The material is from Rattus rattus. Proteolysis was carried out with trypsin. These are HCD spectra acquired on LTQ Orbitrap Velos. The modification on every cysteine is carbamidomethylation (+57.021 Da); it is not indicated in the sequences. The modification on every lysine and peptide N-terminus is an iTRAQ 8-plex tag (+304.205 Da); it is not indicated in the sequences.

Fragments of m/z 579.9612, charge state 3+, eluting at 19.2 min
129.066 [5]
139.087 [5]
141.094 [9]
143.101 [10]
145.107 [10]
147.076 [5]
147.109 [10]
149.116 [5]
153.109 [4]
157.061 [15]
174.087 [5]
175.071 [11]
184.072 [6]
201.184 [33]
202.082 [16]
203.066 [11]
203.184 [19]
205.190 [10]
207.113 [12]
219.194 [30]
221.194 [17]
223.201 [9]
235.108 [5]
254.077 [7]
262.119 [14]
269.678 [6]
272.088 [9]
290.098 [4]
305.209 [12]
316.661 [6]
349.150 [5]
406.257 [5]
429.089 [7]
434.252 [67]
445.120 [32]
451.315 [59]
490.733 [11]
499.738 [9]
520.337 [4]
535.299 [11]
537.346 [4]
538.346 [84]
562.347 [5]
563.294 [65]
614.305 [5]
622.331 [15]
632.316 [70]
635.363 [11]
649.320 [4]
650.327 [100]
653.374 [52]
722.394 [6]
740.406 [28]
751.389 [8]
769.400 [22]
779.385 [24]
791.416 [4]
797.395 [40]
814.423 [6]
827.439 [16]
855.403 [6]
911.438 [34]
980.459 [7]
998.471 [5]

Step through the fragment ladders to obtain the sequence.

Charge 3+ and m/z 579.9612 put the neutral mass of the precursor at 1736.862 Da.

Beginning at water plus a proton (19.018), read the y ions from the C-terminus:
y1 451.315: +432.297 = K(+304.21)
y2 538.346: +87.031 = S
y3 653.374: +115.028 = D
y4 740.406: +87.032 = S
y5 827.439: +87.033 = S
From the end of the y ladder to the whole peptide (MH+): 910.43 = a gap, left open

b series | from N-terminus | start H+ (1.007):
b1 434.252: +433.245 = E with the terminal +304.21
b2 563.294: +129.042 = E
b3 650.327: +87.033 = S
b4 797.395: +147.068 = F
b5 911.438: +114.043 = N
b6 998.471: +87.033 = S

So the match is EESFNSSDSK, and its mass works out to 1736.868 Da.

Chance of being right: 99%
Identified fragments: 147.076 is internal SS-CO | 157.061 is internal SS-H2O | 174.087 is internal NS-CO | 175.071 is internal SS | 184.072 is internal NS-H2O | 202.082 is internal NS | 203.066 is internal SD | 207.113 is internal SF-CO | 235.108 is internal SF | 262.119 is internal FN | 269.678 is y2^2+ | 272.088 is internal SSD-H2O | 290.098 is internal SSD | 305.209 is whole tag | 349.150 is internal SFN | 406.257 is a1 | 434.252 is b1 | 451.315 is y1 | 520.337 is y2-H2O | 535.299 is a2 | 538.346 is y2 | 563.294 is b2 | 622.331 is a3 | 632.316 is b3-H2O | 635.363 is y3-H2O | 650.327 is b3 | 653.374 is y3 | 722.394 is y4-H2O | 740.406 is y4 | 769.400 is a4 | 779.385 is b4-H2O | 797.395 is b4 | 827.439 is y5 | 911.438 is b5 | 980.459 is b6-H2O | 998.471 is b6